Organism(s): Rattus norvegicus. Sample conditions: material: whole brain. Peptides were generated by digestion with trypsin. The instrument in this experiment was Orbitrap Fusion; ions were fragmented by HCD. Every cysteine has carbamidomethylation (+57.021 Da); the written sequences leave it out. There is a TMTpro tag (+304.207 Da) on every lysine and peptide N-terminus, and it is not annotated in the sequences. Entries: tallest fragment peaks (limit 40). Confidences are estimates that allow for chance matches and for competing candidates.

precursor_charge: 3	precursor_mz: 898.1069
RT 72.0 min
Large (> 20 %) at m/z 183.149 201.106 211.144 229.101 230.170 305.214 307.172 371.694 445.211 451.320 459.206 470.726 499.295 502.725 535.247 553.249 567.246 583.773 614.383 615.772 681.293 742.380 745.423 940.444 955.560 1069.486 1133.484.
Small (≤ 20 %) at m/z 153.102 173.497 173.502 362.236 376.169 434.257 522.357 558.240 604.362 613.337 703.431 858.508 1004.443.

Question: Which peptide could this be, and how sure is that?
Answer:
1. GHNEM(ox)DEPMFTQPLMYK (prob. 99%)

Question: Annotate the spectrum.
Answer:
internal-PL-CO: 183.15
internal-PM-CO: 201.11
internal-PL: 211.14
internal-PM: 229.10
intact tag: 305.21
b3++: 307.17
b1: 362.24
b4++: 371.69
internal-PMF: 376.17
b5++: 445.21
y1: 451.32
b2: 499.30
b6++: 502.73
b7-H2O++: 558.24
b7++: 567.25
b3: 613.34
y2: 614.38
b8++: 615.77
b9++: 681.29
b4: 742.38
y3: 745.42
y4: 858.51
b6-CH4SO: 940.44
y5: 955.56
b6: 1004.44
b7-CH4SO: 1069.49
b7: 1133.48